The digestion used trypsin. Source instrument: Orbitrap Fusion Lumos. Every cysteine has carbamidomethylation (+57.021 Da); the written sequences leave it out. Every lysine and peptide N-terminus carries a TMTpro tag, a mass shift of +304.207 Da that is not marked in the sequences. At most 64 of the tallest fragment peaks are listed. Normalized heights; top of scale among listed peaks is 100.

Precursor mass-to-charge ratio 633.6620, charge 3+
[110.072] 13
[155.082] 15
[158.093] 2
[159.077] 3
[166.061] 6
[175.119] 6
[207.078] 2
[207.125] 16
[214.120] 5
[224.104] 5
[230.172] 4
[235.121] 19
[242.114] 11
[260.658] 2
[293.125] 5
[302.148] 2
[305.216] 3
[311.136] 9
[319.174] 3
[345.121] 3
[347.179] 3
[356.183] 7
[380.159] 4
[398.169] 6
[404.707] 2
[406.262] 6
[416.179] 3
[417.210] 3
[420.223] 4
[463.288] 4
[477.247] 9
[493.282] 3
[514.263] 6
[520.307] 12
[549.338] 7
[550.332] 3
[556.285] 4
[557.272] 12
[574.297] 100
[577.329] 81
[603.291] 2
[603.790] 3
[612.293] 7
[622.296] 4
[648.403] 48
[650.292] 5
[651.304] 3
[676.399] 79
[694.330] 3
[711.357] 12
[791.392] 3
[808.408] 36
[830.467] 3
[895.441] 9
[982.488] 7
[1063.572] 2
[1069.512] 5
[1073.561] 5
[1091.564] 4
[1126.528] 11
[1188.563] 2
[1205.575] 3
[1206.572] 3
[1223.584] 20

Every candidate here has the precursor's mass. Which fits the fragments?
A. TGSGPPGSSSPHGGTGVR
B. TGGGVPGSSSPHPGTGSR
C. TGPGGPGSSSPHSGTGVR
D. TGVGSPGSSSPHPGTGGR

TGGGVPGSSSPHPGTGSR, labeled B.

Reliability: very strong, 99%
Ions assigned: 175.12 y1 | 319.17 y3 | 420.22 y4 | 477.25 y5 | 574.30 y6 | 711.36 y7 | 356.18 y7²⁺ | 808.41 y8 | 404.71 y8²⁺ | 895.44 y9 | 982.49 y10 | 1069.51 y11 | 1126.53 y12 | 1223.58 y13 | 612.29 y13²⁺ | 406.26 b1 | 463.29 b2 | 520.31 b3 | 577.33 b4 | 676.40 b5 | 830.47 b7 | 1091.56 b10 | 158.09 y1-NH3 | 302.15 y3-NH3 | 556.29 y6-H2O | 557.27 y6-NH3 | 694.33 y7-NH3 | 347.18 y7-H2O²⁺ | 791.39 y8-NH3 | 1205.58 y13-H2O | 603.29 y13-H2O²⁺ | 603.79 y13-NH3²⁺ | 1073.56 b10-H2O | 549.34 a4 | 648.40 a5 | 1063.57 a10 | 155.08 internal-PG | 159.08 internal-GT | 207.13 internal-PH-CO | 214.12 internal-GGV | 224.10 internal-PGS-H2O | 235.12 internal-PH | 242.11 internal-PGS | 416.18 internal-PGSSS | 110.07 imm(H) | 305.22 tag ion | 1206.57 y13-H2O isotope